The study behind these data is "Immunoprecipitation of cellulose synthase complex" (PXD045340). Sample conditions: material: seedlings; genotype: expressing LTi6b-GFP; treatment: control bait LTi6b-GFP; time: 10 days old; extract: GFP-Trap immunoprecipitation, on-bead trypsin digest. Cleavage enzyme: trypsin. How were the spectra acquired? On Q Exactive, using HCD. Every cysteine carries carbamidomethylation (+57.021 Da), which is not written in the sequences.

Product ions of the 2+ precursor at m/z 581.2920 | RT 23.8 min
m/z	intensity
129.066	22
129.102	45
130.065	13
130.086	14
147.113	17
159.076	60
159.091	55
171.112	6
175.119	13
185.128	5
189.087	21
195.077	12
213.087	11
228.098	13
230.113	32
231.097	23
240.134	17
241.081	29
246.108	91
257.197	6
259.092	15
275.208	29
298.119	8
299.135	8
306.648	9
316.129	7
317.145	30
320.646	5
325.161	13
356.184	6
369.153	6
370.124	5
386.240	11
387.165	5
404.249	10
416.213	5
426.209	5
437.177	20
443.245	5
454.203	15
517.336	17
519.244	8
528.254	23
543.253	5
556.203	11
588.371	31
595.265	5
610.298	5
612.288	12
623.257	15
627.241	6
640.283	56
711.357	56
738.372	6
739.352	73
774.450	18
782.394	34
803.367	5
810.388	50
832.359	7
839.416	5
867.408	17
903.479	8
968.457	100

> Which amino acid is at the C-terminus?
K, that is, lysine.

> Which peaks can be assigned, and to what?
ion	m/z
immonium W	159.091
y1-H2O	129.102
y5	588.371
y2	275.208
b2-H2O	241.081
a2	231.097
y6	774.450
y1	147.113
y4	517.336
b2	259.092
y1-NH3	130.086
y3-H2O	386.240
b4-H2O	556.203
y3	404.249
internal EWA-H2O	369.153
b5-H2O	627.241
y2-H2O	257.197
b3-H2O	370.124
y7-H2O++	443.245
internal EWA	387.165

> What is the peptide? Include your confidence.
{"EEEWALEKK": "very strong"}

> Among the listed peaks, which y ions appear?
y1, y2, y3, y4, y5 and y6.

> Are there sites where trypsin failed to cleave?
1; cleavage was missed after K8.

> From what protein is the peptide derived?
Large ribosomal subunit protein uL30y (RPL7B, P60040), residues 19 to 27.